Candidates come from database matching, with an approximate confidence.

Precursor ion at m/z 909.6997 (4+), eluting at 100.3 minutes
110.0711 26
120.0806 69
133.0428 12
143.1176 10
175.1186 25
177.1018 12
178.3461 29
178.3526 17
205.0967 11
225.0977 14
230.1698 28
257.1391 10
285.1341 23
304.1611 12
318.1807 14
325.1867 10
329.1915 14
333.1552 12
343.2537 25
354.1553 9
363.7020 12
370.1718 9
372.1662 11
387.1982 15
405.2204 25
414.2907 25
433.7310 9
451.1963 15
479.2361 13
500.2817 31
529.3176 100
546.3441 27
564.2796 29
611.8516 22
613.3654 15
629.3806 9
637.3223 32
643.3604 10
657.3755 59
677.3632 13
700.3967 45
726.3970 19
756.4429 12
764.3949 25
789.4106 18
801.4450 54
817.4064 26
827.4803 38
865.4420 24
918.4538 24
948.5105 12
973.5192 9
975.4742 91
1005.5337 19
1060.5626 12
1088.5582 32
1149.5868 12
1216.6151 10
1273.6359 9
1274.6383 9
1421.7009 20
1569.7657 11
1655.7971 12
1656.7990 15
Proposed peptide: (+229.16)-LADQC(+57.02)TGLQGFLVFHSFGGGTGSGFTSLLM(+15.99)ER - 99%
Modifications: a TMT 6/10/11-plex tag on the N-terminus, carbamidomethylation on C5 and oxidation on M30
Theoretical neutral mass: 3634.7751 Da
Precursor error: -1.5 ppm
Cleavages seen: 17 of 31
Fragment assignments:
175.1186 → y1
304.1611 → y2
451.1963 → y3
564.2796 → y4
677.3632 → y5
764.3949 → y6
865.4420 → y7
343.2537 → b1
414.2907 → b2
529.3176 → b3
657.3755 → b4
817.4064 → b5
918.4538 → b6
975.4742 → b7
1088.5582 → b8
1216.6151 → b9
1273.6359 → b10
387.1982 → y3-CH4SO
500.2817 → y4-CH4SO
613.3654 → y5-CH4SO
700.3967 → y6-CH4SO
801.4450 → y7-CH4SO
948.5105 → y8-CH4SO
1005.5337 → y9-CH4SO
1149.5868 → y11-CH4SO
1421.7009 → y15-CH4SO
1655.7971 → y17-CH4SO
629.3806 → a4
789.4106 → a5
1060.5626 → a8
177.1018 → int(GF-CO)
205.0967 → int(GF)
225.0977 → int(HS)
257.1391 → int(FH-CO)
285.1341 → int(FH)
318.1807 → int(GFL)
333.1552 → int(QGF)
354.1553 → int(FHS-H2O)
372.1662 → int(FHS)
110.0711 → imm H
120.0806 → imm F
133.0428 → imm C(cam)
230.1698 → intact tag
1274.6383 → b10 M+1
1656.7990 → y17-CH4SO M+1

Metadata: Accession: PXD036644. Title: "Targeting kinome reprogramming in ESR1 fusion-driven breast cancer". The study's record names Homo sapiens and Mus musculus. Conditions of this sample: material: patient-derived xenograft tumor; clinical group: ER-positive breast cancer; fraction: 04. Digestion: trypsin. Instrument: LTQ Orbitrap; fragmentation: HCD.